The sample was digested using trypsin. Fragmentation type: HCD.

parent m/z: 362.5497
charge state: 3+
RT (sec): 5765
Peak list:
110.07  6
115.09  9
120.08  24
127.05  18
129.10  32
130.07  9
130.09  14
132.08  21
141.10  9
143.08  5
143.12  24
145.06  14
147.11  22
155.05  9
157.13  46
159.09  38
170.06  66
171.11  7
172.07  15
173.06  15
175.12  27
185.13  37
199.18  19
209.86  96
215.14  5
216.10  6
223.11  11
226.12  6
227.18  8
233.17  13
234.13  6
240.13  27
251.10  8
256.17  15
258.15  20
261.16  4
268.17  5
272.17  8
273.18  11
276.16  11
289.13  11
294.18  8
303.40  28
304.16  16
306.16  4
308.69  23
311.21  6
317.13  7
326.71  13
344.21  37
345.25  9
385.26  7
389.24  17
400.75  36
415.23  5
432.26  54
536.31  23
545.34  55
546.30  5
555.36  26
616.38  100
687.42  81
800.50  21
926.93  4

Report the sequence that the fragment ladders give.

The neutral mass is 1084.627 Da for the 3+ precursor at m/z 362.5497.

The y ions, taken from the C-terminus, build up from water plus a proton (19.018):
y1 175.12: +156.10 = R
y2 304.16: +129.04 = E
y3 432.26: +128.10 = K
y4 545.34: +113.08 = L/I
y5 616.38: +71.04 = A
y6 687.42: +71.04 = A
y7 800.50: +113.08 = L/I
MH+ exceeds the last y ion by 285.13, corresponding to a gap, perhaps E + R, or V + W

These singly charged ions give only part of the sequence: {285.13}LAALKER. I and L are not distinguished.

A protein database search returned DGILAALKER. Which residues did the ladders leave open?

285.13 Da is DGI, whose residues add up to 285.132.
Its calculated mass is 1084.624 Da, and the precursor gives 1084.627.

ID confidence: 0.99
Assignments: 145.06 (a2), 155.05 (b2-H2O), 173.06 (b2), 175.12 (y1), 256.17 (LAA internal), 258.15 (a3), 273.18 (y4++), 304.16 (y2), 308.69 (y5++), 344.21 (y6++), 400.75 (y7++), 415.23 (y3-NH3), 432.26 (y3), 545.34 (y4), 616.38 (y5), 687.42 (y6), 800.50 (y7)